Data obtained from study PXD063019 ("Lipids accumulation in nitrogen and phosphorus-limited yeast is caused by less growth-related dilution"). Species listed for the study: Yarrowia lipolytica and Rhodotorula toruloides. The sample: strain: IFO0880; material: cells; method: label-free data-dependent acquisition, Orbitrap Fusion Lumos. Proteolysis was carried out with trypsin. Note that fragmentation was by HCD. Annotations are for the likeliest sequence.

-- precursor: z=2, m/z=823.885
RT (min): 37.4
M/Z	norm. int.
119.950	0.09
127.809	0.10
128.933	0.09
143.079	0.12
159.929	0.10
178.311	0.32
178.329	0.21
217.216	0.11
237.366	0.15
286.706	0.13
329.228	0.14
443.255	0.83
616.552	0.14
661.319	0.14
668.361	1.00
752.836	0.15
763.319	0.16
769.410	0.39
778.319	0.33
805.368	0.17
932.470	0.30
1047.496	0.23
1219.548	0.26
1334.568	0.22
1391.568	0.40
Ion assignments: 143.079 = b2+; 443.255 = y4+; 668.361 = y6+; 752.836 = y14++; 769.410 = y7+; 932.470 = y8+; 1047.496 = y9+; 1219.548 = y11+; 1334.568 = y12+
Candidate: AALGDGDDYTPQPAQK
Reliability: firm
Modifications: none; Calculated monoisotopic mass: 1645.7584 Da; Share of listed intensity explained: 56%; Bond coverage: 8 of 15; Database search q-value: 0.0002; Neutral mass: 1645.755 Da; Specificity: one end was not made by the enzyme; Order not fixed by the main ion series: L3-G4, G6-D7, P11-Q12, P13-K16